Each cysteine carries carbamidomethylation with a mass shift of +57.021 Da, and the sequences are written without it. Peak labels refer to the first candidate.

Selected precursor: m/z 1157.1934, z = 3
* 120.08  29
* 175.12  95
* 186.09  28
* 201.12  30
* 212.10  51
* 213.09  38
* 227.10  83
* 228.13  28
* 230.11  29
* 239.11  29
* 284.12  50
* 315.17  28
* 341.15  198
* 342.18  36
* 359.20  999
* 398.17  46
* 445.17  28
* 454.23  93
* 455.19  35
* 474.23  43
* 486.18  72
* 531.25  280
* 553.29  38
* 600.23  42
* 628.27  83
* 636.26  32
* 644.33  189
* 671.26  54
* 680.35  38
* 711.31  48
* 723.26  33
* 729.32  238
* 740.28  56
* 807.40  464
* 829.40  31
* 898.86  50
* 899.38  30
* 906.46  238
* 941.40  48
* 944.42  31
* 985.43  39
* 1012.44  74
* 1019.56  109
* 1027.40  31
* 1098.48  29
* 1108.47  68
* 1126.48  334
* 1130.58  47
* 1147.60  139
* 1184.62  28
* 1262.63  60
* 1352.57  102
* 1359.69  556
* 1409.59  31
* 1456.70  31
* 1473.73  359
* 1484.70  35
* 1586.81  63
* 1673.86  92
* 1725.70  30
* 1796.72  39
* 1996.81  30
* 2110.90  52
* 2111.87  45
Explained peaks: imm F at 120.08, y1 at 175.12, int(AN) at 186.09, int(SI) at 201.12, int(NP) at 212.10, int(PD) at 213.09, int(PE) at 227.10, int(IN) at 228.13, int(HT) at 239.11, int(PDA) at 284.12, int(SIN) at 315.17, int(NPE) at 341.15, y3-NH3 at 342.18, y3 at 359.20, int(PDAN) at 398.17, int(PDQL) at 454.23, int(NPDQ) at 455.19, y4 at 474.23, int(PEGSD) at 486.18, y5 at 531.25, int(PDQLV) at 553.29, b5 at 628.27, y6 at 644.33, y12²⁺ at 680.35, b6-H2O at 711.31, b6 at 729.32, y7 at 807.40, b17²⁺ at 898.86, y8 at 906.46, b8 at 941.40, b9 at 1012.44, y9 at 1019.56, a10 at 1098.48, b10-H2O at 1108.47, b10 at 1126.48, y10-NH3 at 1130.58, y10 at 1147.60, y11 at 1262.63, b12 at 1352.57, y12 at 1359.69, b13 at 1409.59, y13-NH3 at 1456.70, y13 at 1473.73, y14 at 1586.81, y15 at 1673.86, b16 at 1725.70, b17 at 1796.72, b20 at 2110.90
Possible identities:
1. VDFEHTPDANPEGSDNASINPDQLVYLGDPSR [99%]
Monoisotopic mass: 3468.5706 Da | Precursor mass error: -3.5 ppm | Bonds covered: 22 of 31 | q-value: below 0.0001 | Protein's organism: Mus musculus | Stretches of unproven order: V1-H5, P7-D8, P11-E12, S14-N16, P30-S31

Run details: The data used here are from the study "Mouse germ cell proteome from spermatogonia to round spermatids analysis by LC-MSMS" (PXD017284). The sample is from Mus musculus. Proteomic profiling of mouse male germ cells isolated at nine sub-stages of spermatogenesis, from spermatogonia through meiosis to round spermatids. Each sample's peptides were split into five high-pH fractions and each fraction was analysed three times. Sample details: material: male germ cells; fraction: fraction 1. The digest was prepared with trypsin. Recorded with HCD fragmentation (instrument: Q Exactive HF).